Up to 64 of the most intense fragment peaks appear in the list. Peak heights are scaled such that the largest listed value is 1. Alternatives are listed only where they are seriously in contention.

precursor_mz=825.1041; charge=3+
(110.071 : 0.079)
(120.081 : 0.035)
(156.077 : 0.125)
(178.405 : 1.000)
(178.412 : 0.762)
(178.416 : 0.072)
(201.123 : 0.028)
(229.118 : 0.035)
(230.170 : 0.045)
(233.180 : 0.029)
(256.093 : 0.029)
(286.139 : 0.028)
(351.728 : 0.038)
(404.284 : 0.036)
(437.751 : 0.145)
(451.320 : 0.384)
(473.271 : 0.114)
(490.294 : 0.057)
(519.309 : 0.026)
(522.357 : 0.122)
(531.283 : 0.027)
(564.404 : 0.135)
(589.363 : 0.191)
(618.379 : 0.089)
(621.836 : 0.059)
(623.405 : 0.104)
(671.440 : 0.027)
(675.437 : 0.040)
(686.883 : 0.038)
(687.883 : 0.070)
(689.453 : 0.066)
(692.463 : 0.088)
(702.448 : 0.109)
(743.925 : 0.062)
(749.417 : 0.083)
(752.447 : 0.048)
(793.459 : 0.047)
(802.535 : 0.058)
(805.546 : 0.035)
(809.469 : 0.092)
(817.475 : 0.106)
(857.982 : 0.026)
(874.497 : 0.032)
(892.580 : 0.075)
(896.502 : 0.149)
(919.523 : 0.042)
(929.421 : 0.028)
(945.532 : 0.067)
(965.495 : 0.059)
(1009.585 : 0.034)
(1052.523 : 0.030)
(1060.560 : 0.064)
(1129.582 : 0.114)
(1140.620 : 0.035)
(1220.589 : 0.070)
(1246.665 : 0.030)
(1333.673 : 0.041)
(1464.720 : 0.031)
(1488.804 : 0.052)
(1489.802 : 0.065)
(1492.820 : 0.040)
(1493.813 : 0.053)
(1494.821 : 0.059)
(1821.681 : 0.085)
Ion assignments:
mz,ion
451.320,y1 +K[TMTpro]
522.357,y2 +A
623.405,y3 +T
752.447,y4 +E
809.469,y5 +G
896.502,y6 +S
1009.585,y7 +L
1140.620,y8 +M
490.294,b2 +[TMTpro]-NA
589.363,b3 +V
702.448,b4 +L
817.475,b5 +D
874.497,b6 +G
945.532,b7 +A
1060.560,b8 +D
1220.589,b9 +C[Carbamidomethyl]
1333.673,b10 +I
1464.720,b11 +M
473.271,b2-NH3
286.139,internal LDG
Peptide call: [TMTpro]-NAVLDGADC[Carbamidomethyl]IMLSGETAK[TMTpro] [confident, 99%]
Elemental formula: C92[13C]14H179N23[15N]4O35S2
Monoisotopic mass: 2472.2849 Da
Matched intensity: 31%
Bond coverage: 16 of 17
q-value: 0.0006
Residues whose order the peaks leave open: N1-A2

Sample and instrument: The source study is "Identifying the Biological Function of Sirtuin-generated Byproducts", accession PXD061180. The sample under study is from Homo sapiens. Conditions of this sample: strain: HCT116; material: cell lysate; extract: soluble fraction after 48-58 °C heat gradient; multiplexed treatments: water control, O-acetyl-ADP-ribose, ADP-ribose, nicotinamide, NAD, AMP (1 mM each). Protease: trypsin. Acquired on Orbitrap Fusion Lumos with HCD.